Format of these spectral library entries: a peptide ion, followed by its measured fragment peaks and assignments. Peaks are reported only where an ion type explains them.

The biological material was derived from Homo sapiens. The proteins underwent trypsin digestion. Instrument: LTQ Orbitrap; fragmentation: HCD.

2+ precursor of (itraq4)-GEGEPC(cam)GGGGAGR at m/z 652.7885
517.237 10000 b4
788.346 6566 y9
388.195 3754 b3
489.243 3363 a4
175.119 2507 y1
331.173 1838 b2
531.263 1810 y7
303.178 1720 y3
643.783 1168 p-H2O²⁺
202.130 1107 b1
158.092 989 y1-NH3
474.241 739 y6
691.292 710 y8
417.221 509 y5
145.108 506 intact tag
215.113 503 y2-NH3
360.199 480 y4
974.411 387 y11
499.227 360 b4-H2O
614.289 314 b5
771.323 279 y9-NH3
112.086 267 imm R-NH3
514.236 223 y7-NH3
How sure: 99%

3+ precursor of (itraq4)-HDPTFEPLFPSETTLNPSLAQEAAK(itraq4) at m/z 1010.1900
291.217 10000 y1
433.292 7514 y3
397.197 6737 b2
167.081 6706 int(PS-H2O)
120.081 6644 imm F
362.254 5681 y2
761.428 4728 y6
871.407 3765 b6
577.289 3703 b4-H2O
185.091 3521 int(PS)
742.365 2654 b5
673.369 2591 y5-NH3
157.097 2387 int(PS-CO)
562.334 2170 y4
296.123 2096 int(DPT-H2O)
544.324 2068 y4-H2O
724.355 1807 b5-H2O
1058.593 1806 y9
227.102 1721 int(EP)
690.390 1635 y5
314.134 1450 int(DPT)
199.107 1282 int(PT)
595.297 1150 b4
672.376 1129 y5-H2O
484.737 1111 b7²⁺
874.518 1076 y7
How sure: 99%

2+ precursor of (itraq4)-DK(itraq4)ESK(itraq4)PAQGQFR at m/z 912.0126
782.946 10000 y11²⁺ M+1
782.445 8110 y11²⁺
803.415 4443 y7
661.380 3000 b3
507.266 2668 y4
402.248 1775 int(K(itraq4)E)
532.336 1343 b2
158.092 1111 y1-NH3
145.108 1036 intact tag
706.363 980 y6
175.118 820 y1
658.884 674 b8²⁺
786.389 667 y7-NH3
730.394 610 b4-H2O
633.381 593 a3
322.187 585 y2
635.326 558 y5
112.087 468 imm R-NH3
How sure: 99%

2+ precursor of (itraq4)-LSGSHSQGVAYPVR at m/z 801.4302
371.240 10000 y3
471.270 8119 b4-H2O
175.119 5633 y1
489.281 5423 b4
534.303 4964 y4
605.340 4768 y5
761.429 4187 y7
110.071 4169 imm H
598.347 3770 a5
169.133 3598 int(PV-CO)
608.334 3516 b5-H2O
449.730 2649 b8²⁺
402.248 2553 b3
626.339 2469 b5
461.284 2232 a4
792.426 2229 p-H2O²⁺
158.092 2119 y1-NH3
672.834 2086 y13²⁺
354.213 1800 y3-NH3
517.277 1766 y4-NH3
197.128 1689 int(PV)
976.521 1668 y9
695.358 1570 b6-H2O
145.108 1531 intact tag
889.490 1410 y8
713.372 1301 b6
534.783 1266 b10²⁺
841.431 1232 b7
345.226 1162 b2
136.075 1003 imm Y
704.409 1002 y6
274.186 875 y2
112.086 808 imm R-NH3
1068.551 774 b10
258.194 765 b1
663.831 736 y13-H2O²⁺
How sure: 99%

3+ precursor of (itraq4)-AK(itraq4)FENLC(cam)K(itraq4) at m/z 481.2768
291.215 10000 y1
451.247 6414 y2
439.754 5254 b5²⁺
145.108 4238 intact tag
475.606 3326 p-NH3³⁺
382.731 2718 b4²⁺
120.081 2701 imm F
431.241 2108 b5-NH3²⁺
564.330 2028 y3
678.377 1086 y4
318.209 1018 b3²⁺
434.217 860 y2-NH3
How sure: 99%

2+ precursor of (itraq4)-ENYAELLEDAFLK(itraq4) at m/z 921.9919
291.215 10000 y1
404.299 7920 y2
120.081 5996 imm F
622.294 5786 b4
523.262 5034 a3
622.405 4675 y4
751.338 4404 b5
551.259 3799 b3
551.365 2881 y3
136.075 2766 imm Y
145.108 2308 intact tag
388.193 1808 b2
274.152 1562 b1
371.170 1335 b2-NH3
How sure: 99%